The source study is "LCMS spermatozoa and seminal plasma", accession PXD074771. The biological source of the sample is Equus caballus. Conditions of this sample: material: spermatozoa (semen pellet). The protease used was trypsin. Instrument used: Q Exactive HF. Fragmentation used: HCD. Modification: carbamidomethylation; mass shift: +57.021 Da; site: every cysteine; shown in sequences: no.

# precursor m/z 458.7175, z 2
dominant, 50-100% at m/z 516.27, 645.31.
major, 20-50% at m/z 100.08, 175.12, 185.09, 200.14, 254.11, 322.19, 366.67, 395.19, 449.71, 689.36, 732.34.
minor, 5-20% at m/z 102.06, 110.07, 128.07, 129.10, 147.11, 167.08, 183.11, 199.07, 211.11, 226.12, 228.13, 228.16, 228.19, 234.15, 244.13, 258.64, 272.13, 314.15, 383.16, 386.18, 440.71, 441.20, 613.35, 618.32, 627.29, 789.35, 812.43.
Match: (+27.99)-VGSEGHFR, fairly confident, 90%
Calculated monoisotopic mass: 915.4199 Da
Precursor error: +0.6 ppm
Species: Equus caballus
Observed mass: 915.420 Da
Residues the ladder does not order: G5-H6
Peaks accounted for: 100.08 a1, 102.06 Imm-E, 110.07 Imm-H, 128.07 b1, 167.08 b2-H2O, 175.12 y1, 185.09 b2, 244.13 a3, 254.11 b3-H2O, 258.64 y4²⁺, 272.13 b3, 314.15 y5-H2O²⁺, 322.19 y2, 366.67 y6²⁺, 383.16 b4-H2O, 386.18 y7-H2O²⁺, 395.19 y7²⁺, 449.71 prec-H2O²⁺, 516.27 y4, 645.31 y5, 732.34 y6